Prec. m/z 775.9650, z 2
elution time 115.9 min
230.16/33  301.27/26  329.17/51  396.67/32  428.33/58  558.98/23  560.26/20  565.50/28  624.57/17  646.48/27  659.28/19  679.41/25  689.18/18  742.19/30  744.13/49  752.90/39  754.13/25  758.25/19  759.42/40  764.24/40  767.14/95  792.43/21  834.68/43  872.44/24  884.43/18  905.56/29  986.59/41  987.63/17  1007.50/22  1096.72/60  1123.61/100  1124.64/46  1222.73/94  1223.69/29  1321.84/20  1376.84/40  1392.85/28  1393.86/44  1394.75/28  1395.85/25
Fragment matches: 646.48 -> y5, 759.42 -> y6 +L, 872.44 -> y7 +I, 986.59 -> y8 +N, 1123.61 -> y9 +H, 1222.73 -> y10 +V, 329.17 -> b1 +[+229.1629]-V, 428.33 -> b2 +V, 565.50 -> b3 +H, 679.41 -> b4 +N, 792.43 -> b5 +I, 396.67 -> b5^2, 905.56 -> b6 +L, 624.57 -> b9^2 +TQL, 1376.84 -> b10 +E, 689.18 -> b10^2, 558.98 -> b8-H2O^2, 301.27 -> a1, 767.14 -> p-H2O^2, 987.63 -> y8 isotope, 1124.64 -> y9 isotope, 1223.69 -> y10 isotope
ID: [+229.1629]-VVHNILTQLER
ID confidence: 99%
Modifications: a TMT 6/10/11-plex tag on the N-terminus
Chemical formula: C66[13C]4H120N19[15N]O19
Precursor mass error: +0.7 ppm
Bonds covered: 8 of 10
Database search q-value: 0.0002
Species: Homo sapiens
Neutral mass: 1549.915 Da

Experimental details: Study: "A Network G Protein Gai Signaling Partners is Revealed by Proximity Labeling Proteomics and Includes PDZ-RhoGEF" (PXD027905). Species of origin: Homo sapiens. Protein cleavage by trypsin. Mass spectrometer Orbitrap Fusion, fragmentation CID. Fragment masses are of low resolution, good to about 0.5 m/z.